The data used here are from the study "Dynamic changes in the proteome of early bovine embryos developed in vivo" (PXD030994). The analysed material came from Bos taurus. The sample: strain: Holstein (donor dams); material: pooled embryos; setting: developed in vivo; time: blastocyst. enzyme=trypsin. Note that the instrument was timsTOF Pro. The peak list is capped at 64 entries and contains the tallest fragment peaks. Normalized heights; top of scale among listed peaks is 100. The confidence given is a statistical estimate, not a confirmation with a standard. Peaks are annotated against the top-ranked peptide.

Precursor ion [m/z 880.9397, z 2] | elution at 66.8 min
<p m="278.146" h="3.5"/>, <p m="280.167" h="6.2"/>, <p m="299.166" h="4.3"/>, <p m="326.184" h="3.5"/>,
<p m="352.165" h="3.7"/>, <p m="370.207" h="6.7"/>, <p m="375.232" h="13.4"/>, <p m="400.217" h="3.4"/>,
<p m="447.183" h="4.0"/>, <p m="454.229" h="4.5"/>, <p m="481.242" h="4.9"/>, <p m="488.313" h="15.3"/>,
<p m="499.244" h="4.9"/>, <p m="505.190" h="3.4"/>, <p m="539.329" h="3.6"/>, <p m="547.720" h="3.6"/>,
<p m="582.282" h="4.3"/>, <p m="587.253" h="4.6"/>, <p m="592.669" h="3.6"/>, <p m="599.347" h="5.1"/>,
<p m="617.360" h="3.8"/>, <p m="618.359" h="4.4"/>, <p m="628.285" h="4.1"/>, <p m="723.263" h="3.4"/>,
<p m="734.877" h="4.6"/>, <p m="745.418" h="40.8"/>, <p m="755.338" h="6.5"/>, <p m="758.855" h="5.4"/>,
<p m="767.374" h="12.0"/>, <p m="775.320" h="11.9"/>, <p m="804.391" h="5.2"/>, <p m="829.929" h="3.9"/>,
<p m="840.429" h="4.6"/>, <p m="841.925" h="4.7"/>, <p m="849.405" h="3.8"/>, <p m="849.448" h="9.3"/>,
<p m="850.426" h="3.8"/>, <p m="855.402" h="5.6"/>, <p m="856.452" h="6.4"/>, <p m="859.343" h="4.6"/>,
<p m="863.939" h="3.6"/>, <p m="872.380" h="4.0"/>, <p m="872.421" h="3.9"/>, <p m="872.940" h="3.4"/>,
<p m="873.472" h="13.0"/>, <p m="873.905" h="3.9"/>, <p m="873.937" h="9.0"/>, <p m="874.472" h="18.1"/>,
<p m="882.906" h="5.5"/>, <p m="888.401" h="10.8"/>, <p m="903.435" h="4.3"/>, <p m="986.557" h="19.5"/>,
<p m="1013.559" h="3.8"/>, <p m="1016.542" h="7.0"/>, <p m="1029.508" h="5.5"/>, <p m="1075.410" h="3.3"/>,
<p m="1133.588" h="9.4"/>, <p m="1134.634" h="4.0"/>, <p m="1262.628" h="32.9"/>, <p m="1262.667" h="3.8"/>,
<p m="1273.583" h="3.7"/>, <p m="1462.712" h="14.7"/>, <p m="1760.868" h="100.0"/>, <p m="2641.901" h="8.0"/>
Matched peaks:
mz,ion
375.23,y3+
488.31,y4+
617.36,y5+
745.42,y6+
873.47,y7+
986.56,y8+
1133.59,y9+
1262.63,y10+
1462.71,y12+
767.37,y13++
299.17,b3+
370.21,b4+
499.24,b5+
628.29,b6+
775.32,b7+
888.40,b8+
1273.58,b11+
599.35,y5-H2O+
856.45,y7-NH3+
758.86,y13-NH3++
481.24,b5-H2O+
872.42,p-NH3++
1760.87,p+
Best hit: LNAAEEM(ox)LQQELLSR 99%
Molecular formula: C73H125N21O27S; Calculated mass: 1759.8774 Da; Precursor mass error: -7.2 ppm; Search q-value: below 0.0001; Taxon: Bos taurus; Neutral mass: 1759.865 Da